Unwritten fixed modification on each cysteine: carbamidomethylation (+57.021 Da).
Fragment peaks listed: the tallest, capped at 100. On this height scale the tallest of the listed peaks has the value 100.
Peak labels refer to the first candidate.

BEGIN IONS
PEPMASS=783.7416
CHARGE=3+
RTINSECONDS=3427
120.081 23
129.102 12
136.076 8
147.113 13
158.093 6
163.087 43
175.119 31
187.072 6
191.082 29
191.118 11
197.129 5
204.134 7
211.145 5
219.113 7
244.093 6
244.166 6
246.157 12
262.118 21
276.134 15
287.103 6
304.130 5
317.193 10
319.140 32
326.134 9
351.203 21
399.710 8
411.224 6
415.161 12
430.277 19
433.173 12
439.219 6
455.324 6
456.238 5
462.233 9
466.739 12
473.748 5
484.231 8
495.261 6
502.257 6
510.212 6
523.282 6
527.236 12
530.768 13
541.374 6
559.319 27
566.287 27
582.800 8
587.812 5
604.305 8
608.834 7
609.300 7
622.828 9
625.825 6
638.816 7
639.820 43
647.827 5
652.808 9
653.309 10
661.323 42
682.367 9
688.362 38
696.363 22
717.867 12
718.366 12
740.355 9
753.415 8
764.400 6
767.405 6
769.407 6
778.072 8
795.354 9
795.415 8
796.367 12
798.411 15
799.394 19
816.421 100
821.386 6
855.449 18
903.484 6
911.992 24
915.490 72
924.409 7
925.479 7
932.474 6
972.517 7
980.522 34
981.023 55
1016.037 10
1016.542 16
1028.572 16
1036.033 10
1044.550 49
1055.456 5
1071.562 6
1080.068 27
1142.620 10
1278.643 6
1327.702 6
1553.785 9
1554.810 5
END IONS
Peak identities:
- 175.119: y1 +R
- 246.157: y2 +A
- 317.193: y3 +A
- 430.277: y4 +L
- 559.319: y5 +E
- 688.362: y6 +E
- 816.421: y7 +Q
- 915.490: y8 +V
- 1028.572: y9 +L
- 1142.620: y10 +N
- 1327.702: y12 +GQ
- 1553.785: y14 +PE
- 855.449: y15^2 +R
- 911.992: y16^2 +L
- 980.522: y17^2 +H
- 1016.037: y18^2 +A
- 1044.550: y19^2 +G
- 1080.068: y20^2 +A
- 191.082: b1 +[+43.0058]-F
- 262.118: b2 +A
- 319.140: b3 +G
- 527.236: b5 +AH
- 604.305: b11^2
- 661.323: b12^2 +N
- 717.867: b13^2 +L
- 767.405: b14^2 +V
- 158.093: y1-17
- 798.411: y7-18
- 799.394: y7-17
- 399.710: y7-18^2
- 903.484: y16-17^2
- 1036.033: y19-17^2
- 1071.562: y20-17^2
- 652.808: b12-17^2
- 163.087: a1
- 778.072: precursor-17^3
- 187.072: internal EG
- 120.081: immonium F
- 653.309: b12-17^2 iso1
- 718.366: b13^2 iso1
- 981.023: y17^2 iso1
- 1016.542: y18^2 iso1
Candidate peptides: {"[+43.0058]-FAGAHLRPEGQNLVQEELAAR": "99%"}
Molecular formula: C101H161N33O32; Error: +1.9 ppm; Matched intensity: 64%; Organism: Homo sapiens

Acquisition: The sample originates from Homo sapiens. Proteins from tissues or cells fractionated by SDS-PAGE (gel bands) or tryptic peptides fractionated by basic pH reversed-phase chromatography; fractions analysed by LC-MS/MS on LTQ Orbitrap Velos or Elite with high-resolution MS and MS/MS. Conditions of this sample: clinical group: histologically normal; time: adult; material: CD4+ T cells; extract: basic reversed-phase peptide fractionation; method: basic reversed-phase fractionation, LTQ Orbitrap Elite; fraction: 07. Protease used: trypsin. Fragmentation by HCD.